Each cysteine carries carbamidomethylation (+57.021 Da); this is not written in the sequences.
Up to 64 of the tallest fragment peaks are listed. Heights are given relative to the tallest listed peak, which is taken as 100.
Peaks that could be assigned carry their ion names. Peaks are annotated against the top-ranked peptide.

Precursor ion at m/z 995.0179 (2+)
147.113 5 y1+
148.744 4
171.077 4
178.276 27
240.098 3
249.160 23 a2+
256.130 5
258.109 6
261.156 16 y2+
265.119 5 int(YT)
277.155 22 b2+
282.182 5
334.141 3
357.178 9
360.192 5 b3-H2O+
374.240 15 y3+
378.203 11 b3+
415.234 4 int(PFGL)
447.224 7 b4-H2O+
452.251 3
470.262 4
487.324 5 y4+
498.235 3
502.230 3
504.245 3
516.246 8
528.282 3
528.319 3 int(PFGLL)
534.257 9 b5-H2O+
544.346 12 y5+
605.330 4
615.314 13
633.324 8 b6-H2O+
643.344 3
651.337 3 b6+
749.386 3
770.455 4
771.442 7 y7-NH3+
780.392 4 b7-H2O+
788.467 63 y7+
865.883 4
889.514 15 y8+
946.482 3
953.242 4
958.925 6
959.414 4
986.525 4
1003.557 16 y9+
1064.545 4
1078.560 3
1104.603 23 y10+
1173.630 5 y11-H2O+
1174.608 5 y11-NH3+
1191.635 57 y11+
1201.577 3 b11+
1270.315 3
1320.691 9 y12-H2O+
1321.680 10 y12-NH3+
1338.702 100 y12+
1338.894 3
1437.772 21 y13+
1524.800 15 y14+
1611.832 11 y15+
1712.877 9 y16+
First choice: LYTSSVFSTNTPFGLLNK [confident]
PTMs: none; Mass error: -2.1 ppm; Share of listed intensity explained: 77%; Bonds covered: 15 of 17; Protein: Potassium channel tetramerisation domain containing 1 (Kctd1, E9Q6T9); Taxon: Mus musculus; Precursor neutral mass: 1988.021 Da; Stretches of unproven order: L1-Y2, P12-F13

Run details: Organisms in this study: Homo sapiens and Mus musculus. The sample: genotype: JMJD5 wild type. The digestion used trypsin. Fragment spectra were generated by HCD and measured on Orbitrap Fusion Lumos.